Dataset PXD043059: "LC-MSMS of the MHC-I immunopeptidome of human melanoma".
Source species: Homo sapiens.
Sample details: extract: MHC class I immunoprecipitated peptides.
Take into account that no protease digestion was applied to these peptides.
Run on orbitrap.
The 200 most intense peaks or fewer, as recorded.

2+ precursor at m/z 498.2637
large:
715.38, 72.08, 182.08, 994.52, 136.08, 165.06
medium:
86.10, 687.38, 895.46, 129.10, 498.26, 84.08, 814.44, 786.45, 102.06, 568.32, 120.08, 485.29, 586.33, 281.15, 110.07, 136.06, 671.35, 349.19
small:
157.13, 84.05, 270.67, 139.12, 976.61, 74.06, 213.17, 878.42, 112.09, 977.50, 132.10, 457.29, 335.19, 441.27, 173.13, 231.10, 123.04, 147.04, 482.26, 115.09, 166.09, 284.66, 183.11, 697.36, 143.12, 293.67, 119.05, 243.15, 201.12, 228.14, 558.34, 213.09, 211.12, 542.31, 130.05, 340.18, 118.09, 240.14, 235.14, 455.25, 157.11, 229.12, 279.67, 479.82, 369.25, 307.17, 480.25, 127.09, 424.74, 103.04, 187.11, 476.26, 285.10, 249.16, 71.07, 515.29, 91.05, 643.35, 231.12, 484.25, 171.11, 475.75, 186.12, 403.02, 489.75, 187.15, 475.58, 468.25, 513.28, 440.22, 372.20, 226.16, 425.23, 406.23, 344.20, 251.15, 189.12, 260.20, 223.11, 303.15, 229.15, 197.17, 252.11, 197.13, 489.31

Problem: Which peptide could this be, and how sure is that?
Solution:
1. ARSGLTEVY	98%

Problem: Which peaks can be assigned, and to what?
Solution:
72.08	imm V
74.06	imm T
84.05	imm E-H2O
86.10	imm L/I
102.06	imm E
112.09	imm R-NH3
136.08	imm Y
143.12	int. GL-CO
171.11	int. GL
182.08	y1
201.12	int. EV-CO
211.12	b2-NH3
213.09	int. TE-H2O
228.14	b2
229.12	int. EV
229.15	b2 isotope
231.10	int. TE
281.15	y2
284.66	b6-H2O^2+
293.67	b6^2+
349.19	b7-H2O^2+
372.20	b4
457.29	a5
485.29	b5
489.75	precursor-NH3^2+
498.26	precursor^2+
558.34	a6
568.32	b6-H2O
586.33	b6
687.38	a7
697.36	b7-H2O
715.38	b7
786.45	a8
814.44	b8

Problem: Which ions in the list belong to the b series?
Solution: b2, b4, b5, b6, b7 and b8.

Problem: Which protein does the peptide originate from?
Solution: Asparaginyl-tRNA synthetase (NARS2, Q96I59), residues 420 to 428.

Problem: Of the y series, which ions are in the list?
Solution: y1 and y2.

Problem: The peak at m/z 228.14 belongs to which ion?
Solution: Peak m/z 228.14 -> b2: the first 2 residues (AR), charge 1+.